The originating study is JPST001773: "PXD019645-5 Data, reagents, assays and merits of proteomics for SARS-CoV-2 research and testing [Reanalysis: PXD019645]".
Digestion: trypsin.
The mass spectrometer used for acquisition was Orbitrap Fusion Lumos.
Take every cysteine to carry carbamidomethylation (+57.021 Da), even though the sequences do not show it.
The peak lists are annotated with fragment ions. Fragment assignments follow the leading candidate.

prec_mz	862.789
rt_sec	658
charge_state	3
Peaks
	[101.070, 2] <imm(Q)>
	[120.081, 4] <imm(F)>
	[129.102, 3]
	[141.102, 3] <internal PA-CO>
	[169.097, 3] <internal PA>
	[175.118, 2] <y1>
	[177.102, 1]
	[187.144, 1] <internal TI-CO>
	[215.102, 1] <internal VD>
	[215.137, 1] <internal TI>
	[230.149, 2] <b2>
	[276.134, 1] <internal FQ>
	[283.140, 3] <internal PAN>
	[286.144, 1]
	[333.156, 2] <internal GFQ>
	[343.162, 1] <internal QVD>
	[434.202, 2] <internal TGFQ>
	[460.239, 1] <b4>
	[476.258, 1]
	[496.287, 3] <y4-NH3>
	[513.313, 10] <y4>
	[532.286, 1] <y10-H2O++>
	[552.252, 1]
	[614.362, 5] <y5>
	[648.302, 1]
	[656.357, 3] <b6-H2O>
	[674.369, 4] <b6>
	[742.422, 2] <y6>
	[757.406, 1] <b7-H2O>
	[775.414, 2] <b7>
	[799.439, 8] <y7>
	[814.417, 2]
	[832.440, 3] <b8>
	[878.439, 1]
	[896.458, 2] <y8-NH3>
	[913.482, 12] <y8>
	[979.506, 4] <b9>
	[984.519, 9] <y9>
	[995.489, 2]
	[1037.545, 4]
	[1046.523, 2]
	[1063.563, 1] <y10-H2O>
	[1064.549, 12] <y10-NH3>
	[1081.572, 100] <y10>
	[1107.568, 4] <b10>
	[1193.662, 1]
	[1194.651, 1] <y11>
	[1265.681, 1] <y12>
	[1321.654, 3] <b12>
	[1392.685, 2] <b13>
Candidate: TKTETITGFQVDAIPANGQTPIQR
Estimated confidence: 0.99
Modifications: none; Bond coverage: 17 of 23; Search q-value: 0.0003; Residues the ladder does not order: T1-K2, T3-E4, T5-I6, V11-D12, P21-Q23